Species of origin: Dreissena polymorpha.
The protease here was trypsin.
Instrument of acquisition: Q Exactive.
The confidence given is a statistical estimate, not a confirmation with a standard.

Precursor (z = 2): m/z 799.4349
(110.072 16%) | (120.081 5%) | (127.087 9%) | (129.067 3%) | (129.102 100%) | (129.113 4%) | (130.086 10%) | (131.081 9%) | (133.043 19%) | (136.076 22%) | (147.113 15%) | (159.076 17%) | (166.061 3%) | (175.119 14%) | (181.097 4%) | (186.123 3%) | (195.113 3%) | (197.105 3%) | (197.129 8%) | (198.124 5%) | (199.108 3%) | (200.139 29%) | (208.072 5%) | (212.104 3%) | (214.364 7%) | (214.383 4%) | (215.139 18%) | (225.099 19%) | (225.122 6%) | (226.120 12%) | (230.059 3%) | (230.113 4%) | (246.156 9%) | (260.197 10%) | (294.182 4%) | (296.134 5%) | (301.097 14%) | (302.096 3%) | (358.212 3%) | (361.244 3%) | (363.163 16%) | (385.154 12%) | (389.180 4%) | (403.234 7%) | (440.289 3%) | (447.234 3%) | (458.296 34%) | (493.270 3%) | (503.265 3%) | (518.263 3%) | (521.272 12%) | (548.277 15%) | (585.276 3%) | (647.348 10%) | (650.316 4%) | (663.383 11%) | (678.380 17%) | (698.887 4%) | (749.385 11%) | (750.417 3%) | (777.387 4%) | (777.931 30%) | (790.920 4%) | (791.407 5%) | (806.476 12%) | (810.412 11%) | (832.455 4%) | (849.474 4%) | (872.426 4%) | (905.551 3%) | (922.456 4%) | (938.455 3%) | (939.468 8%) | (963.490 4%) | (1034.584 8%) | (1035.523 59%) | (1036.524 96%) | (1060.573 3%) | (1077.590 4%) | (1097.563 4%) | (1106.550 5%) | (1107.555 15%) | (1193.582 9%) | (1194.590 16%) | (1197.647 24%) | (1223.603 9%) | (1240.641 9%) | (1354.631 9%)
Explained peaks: 147.113: y1, 260.197: y2, 361.244: y3, 458.296: y4, 678.380: y6, 849.474: y7, 1077.590: y9, 159.076: b2, 230.113: b3, 358.212: b4, 521.272: b5, 650.316: b6, 749.385: b7, 129.102: y1-H2O, 130.086: y1-NH3, 440.289: y4-H2O, 832.455: y7-NH3, 1060.573: y9-NH3, 212.104: b3-H2O, 503.265: b5-H2O, 131.081: a2, 790.920: precursor-NH3++, 136.076: imm. Y
Candidate: SAAKYEVK(+43.01)GYPTIK
Estimated confidence: 90%
Modified residues: carbamylation on K8 | Elemental formula: C73H116N18O22 | Precursor error: +2.6 ppm | Matched intensity: 30% | Protein match: Protein disulfide-isomerase (DPMN_032325, A0A9D4M3R1) | Species: Dreissena polymorpha